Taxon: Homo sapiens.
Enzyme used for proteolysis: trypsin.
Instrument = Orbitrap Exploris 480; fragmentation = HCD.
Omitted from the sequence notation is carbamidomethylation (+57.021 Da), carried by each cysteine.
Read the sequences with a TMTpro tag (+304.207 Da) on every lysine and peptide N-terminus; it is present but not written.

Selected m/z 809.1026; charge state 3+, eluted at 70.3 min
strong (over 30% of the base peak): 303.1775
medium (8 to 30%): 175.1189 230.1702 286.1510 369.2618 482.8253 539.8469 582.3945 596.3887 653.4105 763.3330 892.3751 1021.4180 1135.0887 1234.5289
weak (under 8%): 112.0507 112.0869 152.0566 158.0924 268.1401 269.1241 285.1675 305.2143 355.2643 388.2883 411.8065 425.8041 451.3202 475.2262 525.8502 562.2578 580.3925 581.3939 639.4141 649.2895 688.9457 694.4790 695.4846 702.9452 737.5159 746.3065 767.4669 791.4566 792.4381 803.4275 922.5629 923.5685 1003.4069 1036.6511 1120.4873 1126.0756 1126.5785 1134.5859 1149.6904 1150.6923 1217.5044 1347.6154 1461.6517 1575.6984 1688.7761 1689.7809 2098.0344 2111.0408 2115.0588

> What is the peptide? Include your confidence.
KINNLNVEENSSGDQR (confidence 0.99)

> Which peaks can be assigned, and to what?
y2 303.1775, b6(2+) 653.4105, b4(2+) 539.8469, y1 175.1189, y11 1234.5289, y9 1021.4180, y8 892.3751, b3(2+) 482.8253, y7 763.3330, b1(2+) 369.2618, y2-NH3 286.1510, b5(2+) 596.3887, whole tag 305.2143, y10 1120.4873, y12 1347.6154, y14 1575.6984, y6 649.2895, b7(2+) 702.9452, y15 13C 1689.7809, y5 562.2578, b2(2+) 425.8041, y13 1461.6517, b1 737.5159, y2-H2O 285.1675, y15 1688.7761, R-NH3 immonium 112.0869, b8(2+) 767.4669, y11-NH3 1217.5044, y1-NH3 158.0924, y9-H2O 1003.4069, y7-NH3 746.3065, p-NH3(3+) 803.4275, y4 475.2262

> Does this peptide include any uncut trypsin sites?
Missed cleavage count: 1; located after K1.

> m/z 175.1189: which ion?
m/z 175.1189 = y1; the last residue (R), charge 1+.